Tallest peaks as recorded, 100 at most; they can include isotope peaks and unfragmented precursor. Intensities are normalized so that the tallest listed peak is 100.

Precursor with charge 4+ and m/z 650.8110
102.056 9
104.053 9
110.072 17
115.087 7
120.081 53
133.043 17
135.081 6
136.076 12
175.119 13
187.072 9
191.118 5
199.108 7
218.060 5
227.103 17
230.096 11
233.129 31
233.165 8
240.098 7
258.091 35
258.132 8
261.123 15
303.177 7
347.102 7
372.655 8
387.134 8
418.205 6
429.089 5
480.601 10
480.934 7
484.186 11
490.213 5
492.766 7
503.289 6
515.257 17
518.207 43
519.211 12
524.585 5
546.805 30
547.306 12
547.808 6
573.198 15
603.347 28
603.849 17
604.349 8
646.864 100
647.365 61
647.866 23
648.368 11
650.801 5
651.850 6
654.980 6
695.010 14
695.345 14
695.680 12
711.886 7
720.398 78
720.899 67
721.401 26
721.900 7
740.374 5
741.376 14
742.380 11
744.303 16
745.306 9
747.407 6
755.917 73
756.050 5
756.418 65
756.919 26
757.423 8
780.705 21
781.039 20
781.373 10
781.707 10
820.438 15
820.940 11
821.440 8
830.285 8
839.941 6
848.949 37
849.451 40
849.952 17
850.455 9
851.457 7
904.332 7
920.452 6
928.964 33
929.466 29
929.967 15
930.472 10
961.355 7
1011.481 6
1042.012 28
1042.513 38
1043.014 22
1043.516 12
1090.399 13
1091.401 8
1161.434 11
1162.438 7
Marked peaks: 102.056 imm(E), 110.072 imm(H), 120.081 imm(F), 133.043 imm(C(cam)), 136.076 imm(Y), 175.119 y1, 187.072 int(GE), 199.108 int(PE-CO), 218.060 int(C[Carbamidomethyl]G), 227.103 int(PE), 230.096 int(PC[Carbamidomethyl]-CO), 233.129 a2, 258.091 int(PC[Carbamidomethyl]), 261.123 b2, 347.102 int(EC[Carbamidomethyl]G), 387.134 int(C[Carbamidomethyl]PE), 480.601 y12³⁺, 480.934 y12³⁺ 13C, 484.186 int(PC[Carbamidomethyl]PE), 490.213 a4, 503.289 y8²⁺, 518.207 b4, 519.211 b4 13C, 546.805 y9²⁺, 547.306 y9²⁺ 13C, 547.808 y9²⁺ 13C2, 573.198 int(PEC[Carbamidomethyl]GE), 603.347 y10²⁺, 603.849 y10²⁺ 13C, 604.349 y10²⁺ 13C2, 646.864 y11²⁺, 647.365 y11²⁺ 13C, 647.866 y11²⁺ 13C2, 648.368 y11²⁺ 13C3, 695.010 y18³⁺, 695.345 y18³⁺ 13C, 695.680 y18³⁺ 13C2, 711.886 y12-NH3²⁺, 720.398 y12²⁺, 720.899 y12²⁺ 13C, 721.401 y12²⁺ 13C2, 721.900 y12²⁺ 13C3, 744.303 b6, 745.306 b6 13C, 747.407 y13-NH3²⁺, 755.917 y13²⁺, 756.418 y13²⁺ 13C, 756.919 y13²⁺ 13C2, 757.423 y13²⁺ 13C3, 780.705 y20³⁺, 781.039 y20³⁺ 13C, 781.373 y20³⁺ 13C2, 781.707 y20³⁺ 13C3, 820.438 y14²⁺, 820.940 y14²⁺ 13C, 821.440 y14²⁺ 13C2, 839.941 y15-H2O²⁺, 848.949 y15²⁺, 849.451 y15²⁺ 13C, 849.952 y15²⁺ 13C2, 850.455 y15²⁺ 13C3, 904.332 b7, 920.452 y16-NH3²⁺, 928.964 y16²⁺, 929.466 y16²⁺ 13C, 929.967 y16²⁺ 13C2, 930.472 y16²⁺ 13C3, 961.355 b8, 1042.012 y18²⁺, 1042.513 y18²⁺ 13C, 1043.014 y18²⁺ 13C2, 1043.516 y18²⁺ 13C3, 1090.399 b9, 1091.401 b9 13C, 1161.434 b10, 1162.438 b10 13C
Top hit: PYPC[Carbamidomethyl]PEC[Carbamidomethyl]GEAFSLSSHLLSHRR
Conf.: 99%
Modifications: carbamidomethylation on C4 and carbamidomethylation on C7
Chemical formula: C112H170N34O34S2
Calculated mass: 2599.2060 Da
Precursor error: +3.4 ppm
Explained intensity: 90%
Protein match: Zinc finger protein 697 (ZNF697, Q5TEC3)
Organism: Homo sapiens

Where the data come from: Species: Homo sapiens. Sample details: strain: U2OS; material: cells; method: Q Exactive HF; fraction: F6. Protease for the digest: trypsin. Fragmentation used: HCD.